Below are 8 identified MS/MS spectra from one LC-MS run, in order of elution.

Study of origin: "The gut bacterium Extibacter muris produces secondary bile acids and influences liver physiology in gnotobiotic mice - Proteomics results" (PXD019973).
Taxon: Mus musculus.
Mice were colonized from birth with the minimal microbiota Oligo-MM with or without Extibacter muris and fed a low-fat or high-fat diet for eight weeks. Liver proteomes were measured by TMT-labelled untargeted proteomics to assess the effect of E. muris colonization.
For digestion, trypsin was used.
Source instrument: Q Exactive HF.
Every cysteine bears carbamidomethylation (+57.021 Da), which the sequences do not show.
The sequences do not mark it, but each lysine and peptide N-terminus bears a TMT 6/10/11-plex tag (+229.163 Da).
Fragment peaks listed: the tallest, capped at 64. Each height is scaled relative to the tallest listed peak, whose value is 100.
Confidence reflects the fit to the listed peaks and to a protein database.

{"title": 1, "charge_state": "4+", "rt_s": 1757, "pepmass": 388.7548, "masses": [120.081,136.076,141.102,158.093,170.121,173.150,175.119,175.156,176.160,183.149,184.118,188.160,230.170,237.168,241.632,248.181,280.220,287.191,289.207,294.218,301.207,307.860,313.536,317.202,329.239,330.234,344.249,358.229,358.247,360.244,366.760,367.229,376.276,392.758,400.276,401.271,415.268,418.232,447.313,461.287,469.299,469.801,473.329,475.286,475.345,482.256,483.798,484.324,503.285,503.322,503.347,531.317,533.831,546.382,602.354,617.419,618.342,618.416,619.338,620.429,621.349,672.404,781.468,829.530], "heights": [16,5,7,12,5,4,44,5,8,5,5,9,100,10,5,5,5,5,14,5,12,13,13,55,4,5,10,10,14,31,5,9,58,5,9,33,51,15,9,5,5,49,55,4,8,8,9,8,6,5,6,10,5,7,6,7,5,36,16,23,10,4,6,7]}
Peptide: KQNHLPK, 0.99
Calculated mass: 1550.9865 Da
Mass error: +2.3 ppm
Fragment assignments: 230.170: cleaved tag, 237.168: y2²⁺, 294.218: b1²⁺, 358.247: b2²⁺, 376.276: y1, 415.268: b3²⁺, 473.329: y2, 475.286: b4-NH3²⁺, 483.798: b4²⁺, 829.530: b3

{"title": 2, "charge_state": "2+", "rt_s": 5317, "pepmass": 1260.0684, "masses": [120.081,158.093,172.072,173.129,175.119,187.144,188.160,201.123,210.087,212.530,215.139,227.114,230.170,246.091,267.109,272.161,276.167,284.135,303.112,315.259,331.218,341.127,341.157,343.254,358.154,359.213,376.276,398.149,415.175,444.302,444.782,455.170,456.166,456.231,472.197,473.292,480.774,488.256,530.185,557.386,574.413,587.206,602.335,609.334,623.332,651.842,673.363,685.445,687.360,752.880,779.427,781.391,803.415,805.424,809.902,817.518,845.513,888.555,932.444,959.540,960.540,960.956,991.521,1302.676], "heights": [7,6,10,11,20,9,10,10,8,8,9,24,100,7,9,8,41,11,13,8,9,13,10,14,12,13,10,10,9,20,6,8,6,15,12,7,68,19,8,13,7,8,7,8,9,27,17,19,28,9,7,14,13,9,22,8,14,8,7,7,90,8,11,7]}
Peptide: EEKDPGMGAMGGMGGGMGGGMF, 0.90
Calculated mass: 2518.1189 Da
Mass error: +1.3 ppm
Fragment assignments: 120.081: immonium F, 172.072: internal-GGG, 230.170: cleaved tag, 246.091: internal-GMG, 303.112: internal-GGMG, 331.218: a1, 359.213: b1, 488.256: b2, 602.335: internal-EKD, 781.391: b11²⁺, 809.902: b12²⁺, 817.518: a3, 845.513: b3, 932.444: b15²⁺, 960.540: b4, 960.956: b16²⁺, 1302.676: b8

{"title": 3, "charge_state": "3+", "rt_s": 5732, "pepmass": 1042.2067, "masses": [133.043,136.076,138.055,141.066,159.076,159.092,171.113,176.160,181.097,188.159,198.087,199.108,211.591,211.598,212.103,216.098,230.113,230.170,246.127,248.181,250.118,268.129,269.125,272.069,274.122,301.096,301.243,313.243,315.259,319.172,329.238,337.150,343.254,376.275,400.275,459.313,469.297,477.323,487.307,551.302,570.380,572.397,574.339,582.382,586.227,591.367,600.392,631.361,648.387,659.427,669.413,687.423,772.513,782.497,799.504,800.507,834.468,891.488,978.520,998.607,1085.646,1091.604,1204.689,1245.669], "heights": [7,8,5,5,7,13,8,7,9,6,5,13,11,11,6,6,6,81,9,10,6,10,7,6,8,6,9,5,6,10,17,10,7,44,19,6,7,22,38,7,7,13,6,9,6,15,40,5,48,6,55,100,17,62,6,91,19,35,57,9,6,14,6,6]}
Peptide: VASISLPTSCASAGTQCLISGWGNTK, 0.99
Calculated mass: 3123.6099 Da
Mass error: -3.7 ppm
Fragment assignments: 133.043: immonium C(cam), 141.066: internal-AS-H2O, 159.076: internal-AS, 159.092: immonium W, 171.113: internal-PT-CO, 181.097: internal-PT-H2O, 198.087: internal-NT-H2O, 199.108: internal-PT, 212.103: internal-TQ-H2O, 216.098: internal-NT, 230.113: internal-TQ, 230.170: cleaved tag, 246.127: internal-CL-CO, 274.122: internal-CL, 301.243: a1, 329.238: b1, 376.275: y1, 400.275: b2, 459.313: a3, 469.297: b3-H2O, 477.323: y2, 487.307: b3, 572.397: a4, 574.339: y3-NH3, 582.382: b4-H2O, 591.367: y3, 600.392: b4, 631.361: y4-NH3, 648.387: y4, 659.427: a5, 669.413: b5-H2O, 687.423: b5, 772.513: a6, 782.497: b6-H2O, 800.507: b6, 834.468: y5, 891.488: y6, 978.520: y7, 998.607: b8, 1085.646: b9, 1091.604: y8, 1204.689: y9, 1245.669: b10

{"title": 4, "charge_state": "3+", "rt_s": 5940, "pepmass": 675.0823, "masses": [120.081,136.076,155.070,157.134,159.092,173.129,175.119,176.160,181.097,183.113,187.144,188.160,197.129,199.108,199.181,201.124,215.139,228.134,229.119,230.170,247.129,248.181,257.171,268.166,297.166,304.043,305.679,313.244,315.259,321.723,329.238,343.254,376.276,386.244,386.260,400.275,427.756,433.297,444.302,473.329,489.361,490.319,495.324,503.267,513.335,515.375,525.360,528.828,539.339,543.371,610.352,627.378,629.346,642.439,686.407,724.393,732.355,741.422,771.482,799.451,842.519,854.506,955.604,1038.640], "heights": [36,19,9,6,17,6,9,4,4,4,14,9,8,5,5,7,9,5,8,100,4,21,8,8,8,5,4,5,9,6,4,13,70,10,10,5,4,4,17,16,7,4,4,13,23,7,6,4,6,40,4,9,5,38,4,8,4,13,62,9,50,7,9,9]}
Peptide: ITVVEALTLLNNHK, 0.99
Calculated mass: 2022.2243 Da
Mass error: +0.4 ppm
Fragment assignments: 173.129: internal-TV-CO, 183.113: internal-TV-H2O, 187.144: internal-LT-CO, 197.129: internal-LT-H2O, 201.124: internal-TV, 215.139: internal-LT, 228.134: internal-LN, 229.119: internal-VE, 230.170: cleaved tag, 257.171: y2²⁺, 305.679: y3-NH3²⁺, 315.259: a1, 343.254: b1, 376.276: y1, 427.756: y5²⁺, 444.302: b2, 495.324: y2-H2O, 513.335: y2, 515.375: a3, 525.360: b3-H2O, 543.371: b3, 610.352: y3-NH3, 627.378: y3, 642.439: b4, 724.393: y4-NH3, 741.422: y4, 771.482: b5, 842.519: b6, 854.506: y5, 955.604: b7, 1038.640: b8-H2O

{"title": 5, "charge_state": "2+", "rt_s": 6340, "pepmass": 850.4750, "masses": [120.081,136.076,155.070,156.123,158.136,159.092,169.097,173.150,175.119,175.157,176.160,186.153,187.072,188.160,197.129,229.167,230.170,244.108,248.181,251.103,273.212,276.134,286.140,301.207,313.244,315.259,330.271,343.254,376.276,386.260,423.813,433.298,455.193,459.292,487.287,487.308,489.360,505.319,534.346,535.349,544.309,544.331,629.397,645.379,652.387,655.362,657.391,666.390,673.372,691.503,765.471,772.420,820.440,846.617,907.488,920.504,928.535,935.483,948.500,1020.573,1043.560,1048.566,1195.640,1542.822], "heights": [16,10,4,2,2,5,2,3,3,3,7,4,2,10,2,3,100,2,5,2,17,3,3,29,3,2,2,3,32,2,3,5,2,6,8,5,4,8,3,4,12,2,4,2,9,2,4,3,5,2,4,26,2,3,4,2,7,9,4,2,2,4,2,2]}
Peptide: AWGLDYLFEK, 0.99
Calculated mass: 1698.9387 Da
Mass error: -1.9 ppm
Fragment assignments: 120.081: immonium F, 136.076: immonium Y, 159.092: immonium W, 230.170: cleaved tag, 244.108: internal-WG, 273.212: a1, 286.140: internal-GLD, 301.207: b1, 376.276: y1, 459.292: a2, 487.287: b2, 487.308: y2-H2O, 505.319: y2, 544.309: b3, 629.397: a4, 652.387: y3, 657.391: b4, 765.471: y4, 772.420: b5, 907.488: a6, 928.535: y5, 935.483: b6, 1020.573: a7, 1043.560: y6, 1048.566: b7, 1195.640: b8

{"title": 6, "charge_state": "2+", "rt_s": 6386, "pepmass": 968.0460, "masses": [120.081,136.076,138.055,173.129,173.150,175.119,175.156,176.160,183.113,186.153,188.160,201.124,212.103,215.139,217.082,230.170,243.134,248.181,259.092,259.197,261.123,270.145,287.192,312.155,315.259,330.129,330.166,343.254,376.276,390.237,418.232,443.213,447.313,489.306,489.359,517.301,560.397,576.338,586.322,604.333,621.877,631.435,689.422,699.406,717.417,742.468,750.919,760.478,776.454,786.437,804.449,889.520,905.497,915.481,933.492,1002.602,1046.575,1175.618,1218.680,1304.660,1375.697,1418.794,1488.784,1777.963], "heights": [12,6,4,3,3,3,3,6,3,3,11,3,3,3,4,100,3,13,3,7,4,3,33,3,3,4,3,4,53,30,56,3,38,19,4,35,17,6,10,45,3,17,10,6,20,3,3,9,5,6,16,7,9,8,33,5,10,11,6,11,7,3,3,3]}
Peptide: GMVSLSEIEEALAK, 0.99
Calculated mass: 1934.0800 Da
Mass error: -1.3 ppm
Fragment assignments: 173.129: internal-SL-CO, 183.113: internal-SL-H2O, 201.124: internal-SL, 215.139: internal-EI-CO, 217.082: internal-SE, 230.170: cleaved tag, 243.134: internal-EI, 259.092: internal-EE, 259.197: a1, 287.192: b1, 312.155: internal-LSE-H2O, 330.129: internal-EEA, 330.166: internal-LSE, 376.276: y1, 390.237: a2, 418.232: b2, 443.213: internal-IEEA, 447.313: y2, 489.306: a3, 517.301: b3, 560.397: y3, 576.338: a4, 586.322: b4-H2O, 604.333: b4, 631.435: y4, 689.422: a5, 699.406: b5-H2O, 717.417: b5, 742.468: y5-H2O, 750.919: y12-NH3²⁺, 760.478: y5, 776.454: a6, 786.437: b6-H2O, 804.449: b6, 889.520: y6, 905.497: a7, 915.481: b7-H2O, 933.492: b7, 1002.602: y7, 1046.575: b8, 1175.618: b9, 1218.680: y9, 1304.660: b10, 1375.697: b11, 1418.794: y11, 1488.784: b12

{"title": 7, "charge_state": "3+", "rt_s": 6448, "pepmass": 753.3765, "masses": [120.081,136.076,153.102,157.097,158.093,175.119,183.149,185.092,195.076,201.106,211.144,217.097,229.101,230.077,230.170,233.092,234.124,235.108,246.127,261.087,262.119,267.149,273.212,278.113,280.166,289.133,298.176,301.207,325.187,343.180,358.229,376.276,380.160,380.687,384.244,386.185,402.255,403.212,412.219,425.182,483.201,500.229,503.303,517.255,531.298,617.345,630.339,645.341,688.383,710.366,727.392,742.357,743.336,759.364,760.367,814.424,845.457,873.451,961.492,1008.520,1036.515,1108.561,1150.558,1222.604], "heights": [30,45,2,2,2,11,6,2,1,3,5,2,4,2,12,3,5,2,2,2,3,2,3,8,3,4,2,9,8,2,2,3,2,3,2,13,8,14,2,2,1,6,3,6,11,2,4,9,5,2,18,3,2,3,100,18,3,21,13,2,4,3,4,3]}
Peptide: ATENDIYNFFSPLNPMR, 0.99
Calculated mass: 2257.1040 Da
Mass error: +1.6 ppm
Fragment assignments: 120.081: immonium F, 136.076: immonium Y, 157.097: internal-SP-CO, 158.093: y1-NH3, 175.119: y1, 183.149: internal-PL-CO, 185.092: internal-SP, 201.106: internal-PM-CO, 211.144: internal-PL, 217.097: internal-FS-H2O, 229.101: internal-PM, 230.077: internal-ND, 230.170: cleaved tag, 234.124: internal-NF-CO, 235.108: internal-FS, 262.119: internal-NF, 273.212: a1, 278.113: internal-YN, 280.166: internal-SPL-H2O, 289.133: y2-NH3, 298.176: internal-SPL, 301.207: b1, 325.187: internal-PLN, 384.244: b2-H2O, 386.185: y3-NH3, 402.255: b2, 403.212: y3, 412.219: internal-SPLN, 425.182: internal-YNF, 500.229: y4-NH3, 503.303: a3, 517.255: y4, 531.298: b3, 617.345: a4, 630.339: y5, 645.341: b4, 710.366: y6-NH3, 727.392: y6, 742.357: b5-H2O, 743.336: b5-NH3, 760.367: b5, 814.424: y7, 845.457: a6, 873.451: b6, 961.492: y8, 1008.520: a7, 1036.515: b7, 1108.561: y9, 1150.558: b8, 1222.604: y10

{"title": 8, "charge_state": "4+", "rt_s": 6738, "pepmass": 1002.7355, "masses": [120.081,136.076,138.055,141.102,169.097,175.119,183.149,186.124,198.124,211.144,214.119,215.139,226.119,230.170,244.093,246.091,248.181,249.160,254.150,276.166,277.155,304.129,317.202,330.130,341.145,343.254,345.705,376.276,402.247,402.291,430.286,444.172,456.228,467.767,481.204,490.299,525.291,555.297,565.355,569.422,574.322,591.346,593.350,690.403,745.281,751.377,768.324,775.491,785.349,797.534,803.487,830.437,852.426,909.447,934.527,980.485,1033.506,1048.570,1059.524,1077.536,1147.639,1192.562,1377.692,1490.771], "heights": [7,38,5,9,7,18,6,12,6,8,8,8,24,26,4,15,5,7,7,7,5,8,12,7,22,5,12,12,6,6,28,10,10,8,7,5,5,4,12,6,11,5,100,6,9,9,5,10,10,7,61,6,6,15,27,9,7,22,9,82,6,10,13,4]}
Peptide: SLYPLMNVDDLYGTLYVPQDGTMDPAGTCTTLTR, 0.99
Calculated mass: 4006.9205 Da
Mass error: -1.9 ppm
Fragment assignments: 136.076: immonium Y, 141.102: internal-PA-CO, 169.097: internal-PA, 175.119: y1, 183.149: internal-PL-CO, 186.124: y3-H2O²⁺, 198.124: internal-PQ-CO, 211.144: internal-PL, 214.119: internal-NV, 215.139: internal-TL, 226.119: internal-PQ, 230.170: cleaved tag, 244.093: internal-QD, 246.091: internal-MN, 249.160: internal-LY-CO, 276.166: y2, 277.155: internal-LY, 317.202: b1, 330.130: internal-VDD, 341.145: internal-PQD, 402.291: a2, 430.286: b2, 444.172: internal-NVDD, 456.228: internal-PLMN, 490.299: y4, 555.297: internal-PLMNV, 565.355: a3, 574.322: y5-NH3, 591.346: y5, 593.350: b3, 690.403: b4, 751.377: y6, 775.491: a5, 803.487: b5, 852.426: y7, 909.447: y8, 934.527: b6, 980.485: y9, 1048.570: b7, 1059.524: y10-H2O, 1077.536: y10, 1147.639: b8, 1192.562: y11, 1377.692: b10, 1490.771: b11